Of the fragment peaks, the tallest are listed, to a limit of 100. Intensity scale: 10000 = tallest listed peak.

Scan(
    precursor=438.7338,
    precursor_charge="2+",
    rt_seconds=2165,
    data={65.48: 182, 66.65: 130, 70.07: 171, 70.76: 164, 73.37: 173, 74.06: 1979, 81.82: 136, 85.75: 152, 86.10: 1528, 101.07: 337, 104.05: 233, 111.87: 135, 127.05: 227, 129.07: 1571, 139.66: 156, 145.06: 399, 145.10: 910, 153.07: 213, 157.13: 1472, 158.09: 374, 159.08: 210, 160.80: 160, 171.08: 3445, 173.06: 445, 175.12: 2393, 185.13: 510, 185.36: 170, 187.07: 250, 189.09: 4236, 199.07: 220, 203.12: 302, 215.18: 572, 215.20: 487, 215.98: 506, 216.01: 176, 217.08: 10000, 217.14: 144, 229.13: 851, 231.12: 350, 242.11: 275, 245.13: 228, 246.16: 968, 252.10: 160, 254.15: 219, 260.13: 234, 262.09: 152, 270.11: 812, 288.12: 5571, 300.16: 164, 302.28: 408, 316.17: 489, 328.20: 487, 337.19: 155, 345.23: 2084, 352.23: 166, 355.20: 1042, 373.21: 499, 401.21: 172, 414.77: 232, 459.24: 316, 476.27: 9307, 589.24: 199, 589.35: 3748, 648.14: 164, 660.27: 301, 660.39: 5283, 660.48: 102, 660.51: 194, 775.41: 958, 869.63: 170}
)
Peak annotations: b2 (217.08); y4 (476.27); b3 (288.12); y6 (660.39); a2 (189.09); y5 (589.35); y1 (175.12); y3 (345.23); a1 (74.06); imm(L/I) (86.10); internal-AI-28 (157.13); y2 (246.16); y7 (775.41); y2-17 (229.13); b3-18 (270.11); internal-AI (185.13); a4 (373.21); internal-AIM (316.17); y3-17 (328.20); y1-17 (158.09); internal-MV (231.12); y4-17 (459.24); internal-MV-28 (203.12); internal-DA (187.07); a3 (260.13); imm(M) (104.05); internal-IM (245.13); b2-18 (199.07); internal-DA-28 (159.08); b4 (401.21); internal-DAI (300.16); internal-IM-28 (217.14)
Top hit: TDAIMVAR (prob. 0.99)
Modifications: none; Molecular formula: C36H65N11O12S; Precursor mass error: -0.5 ppm; Explained intensity: 79%; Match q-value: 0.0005

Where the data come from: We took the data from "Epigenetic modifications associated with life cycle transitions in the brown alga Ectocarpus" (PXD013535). The sample originates from Ectocarpus siliculosus. Cleavage enzyme: trypsin. Fragment spectra were generated by HCD and measured on Q Exactive HF-X.